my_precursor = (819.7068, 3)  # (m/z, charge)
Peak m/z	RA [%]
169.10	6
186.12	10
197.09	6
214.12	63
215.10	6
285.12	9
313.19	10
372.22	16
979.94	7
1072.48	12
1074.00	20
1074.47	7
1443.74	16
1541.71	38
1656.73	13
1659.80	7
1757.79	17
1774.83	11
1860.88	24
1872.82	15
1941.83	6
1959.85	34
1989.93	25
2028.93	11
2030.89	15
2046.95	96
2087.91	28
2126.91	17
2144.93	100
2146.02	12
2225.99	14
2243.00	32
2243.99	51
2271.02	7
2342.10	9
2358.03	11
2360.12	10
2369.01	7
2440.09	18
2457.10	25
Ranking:
#1 VNVGGASNTDGPSRGSGEY(ph)AKPQK picked at isotope +1, probability 60%
#2 VNVGGASNTDGPSRGS(ph)GEYAKPQK picked at isotope +1, probability 15%
#3 VNVGGASNTDGPS(ph)RGSGEYAKPQK picked at isotope +1, probability 10%
Positional isomers that this scan does not fully resolve.
Measured neutral mass: 2456.099 Da (M+1 peak)
Peak labels under the best match:
186.12	a2
197.09	b2-NH3
214.12	b2
313.19	b3
372.22	y3
979.94	y18²⁺
1072.48	y21²⁺
1541.71	y14
1656.73	y15
1757.79	y16
1941.83	y18-NH3
2126.91	y21-NH3
2225.99	y22-NH3
2243.00	y22
2243.99	y22 M+1

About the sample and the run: The analysed material came from Exaiptasia diaphana. Experimental condition: material: whole anemones; extract: TiO2 phosphopeptide enrichment after high pH fractionation. Digested with trypsin. Fragment peaks have been charge-reduced to 1+ wherever their charge could be determined.